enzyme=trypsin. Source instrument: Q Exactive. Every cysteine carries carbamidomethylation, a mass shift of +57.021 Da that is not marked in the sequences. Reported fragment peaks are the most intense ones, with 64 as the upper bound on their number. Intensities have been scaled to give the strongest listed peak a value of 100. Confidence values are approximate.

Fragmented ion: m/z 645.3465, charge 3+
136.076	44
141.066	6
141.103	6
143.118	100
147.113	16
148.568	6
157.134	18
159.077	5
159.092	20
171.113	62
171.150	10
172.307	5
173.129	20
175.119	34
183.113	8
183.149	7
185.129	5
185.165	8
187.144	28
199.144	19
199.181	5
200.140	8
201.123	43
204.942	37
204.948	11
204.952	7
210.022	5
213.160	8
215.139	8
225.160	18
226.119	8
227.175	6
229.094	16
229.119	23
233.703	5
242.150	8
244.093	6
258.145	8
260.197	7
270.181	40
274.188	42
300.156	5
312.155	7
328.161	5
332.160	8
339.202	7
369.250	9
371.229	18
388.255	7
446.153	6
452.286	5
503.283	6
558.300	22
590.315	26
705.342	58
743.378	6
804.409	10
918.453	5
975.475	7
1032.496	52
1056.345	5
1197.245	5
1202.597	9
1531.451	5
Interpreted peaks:
ion	m/z
y1	147.11
y2	260.20
y3	388.26
y4	503.28
y5	590.32
y6	705.34
y7	804.41
y8	918.45
y9	975.48
y10	1032.50
y12	1202.60
b2	171.11
b3	270.18
b4	369.25
y3-NH3	371.23
a2	143.12
int(VV-CO)	171.15
int(SL-CO)	173.13
int(SL-H2O)	183.11
int(IV-CO)	185.17
int(VV)	199.14
int(SL)	201.12
int(IV)	213.16
int(GGN)	229.09
int(QL)	242.15
int(DQ)	244.09
int(SLG)	258.15
int(GGNV)	328.16
int(DSDQ)	446.15
imm(Y)	136.08
First choice: GIVVYSLGIGGNVDSDQLK
Confidence: high
Theoretical neutral mass: 1933.0157 Da | Error: +1.0 ppm | Intensity explained: 62% | Backbone bonds with an ion: 14 of 18 | Measured neutral mass: 1933.018 Da